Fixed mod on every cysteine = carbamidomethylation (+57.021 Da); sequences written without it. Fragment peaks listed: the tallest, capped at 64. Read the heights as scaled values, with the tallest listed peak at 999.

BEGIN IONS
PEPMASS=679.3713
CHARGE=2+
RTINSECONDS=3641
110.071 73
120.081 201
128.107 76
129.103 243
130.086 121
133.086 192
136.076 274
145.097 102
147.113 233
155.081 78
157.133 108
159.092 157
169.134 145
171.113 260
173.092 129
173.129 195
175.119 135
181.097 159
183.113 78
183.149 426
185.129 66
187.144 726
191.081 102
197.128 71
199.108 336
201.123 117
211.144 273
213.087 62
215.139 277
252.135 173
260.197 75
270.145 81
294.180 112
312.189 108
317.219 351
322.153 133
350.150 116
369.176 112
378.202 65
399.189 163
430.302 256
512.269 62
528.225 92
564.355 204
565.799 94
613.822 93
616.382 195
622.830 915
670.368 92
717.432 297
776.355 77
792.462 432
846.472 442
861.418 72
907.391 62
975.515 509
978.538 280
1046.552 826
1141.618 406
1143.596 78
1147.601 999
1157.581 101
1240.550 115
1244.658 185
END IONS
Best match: LPTAEETWLGLK (65%); else IPTAEETWLGLK (35%)
The sequence fits with Ile and with Leu.
Precursor neutral mass: 1356.728 Da
What each peak is, taking the likeliest candidate: y1 147.113, y2 260.197, y3 317.219, y4 430.302, y5 616.382, y6 717.432, y7 846.472, y8 975.515, y9 1046.552, y10 1147.601, y11 1244.658, y11++ 622.830, b2 211.144, b3 312.189, b5 512.269, y1-H2O 129.103, y1-NH3 130.086, y11-H2O++ 613.822, b3-H2O 294.180, a2 183.149, prec-H2O++ 670.368, int(TA-CO) 145.097, int(TA-H2O) 155.081, int(LG) 171.113, int(TA) 173.092, int(PT-H2O) 181.097, int(PT) 199.108, int(PTA-H2O) 252.135, int(PTA) 270.145, int(PTAE) 399.189, imm W 159.092

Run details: The origin of the sample is Homo sapiens. The data were collected using HCD fragmentation.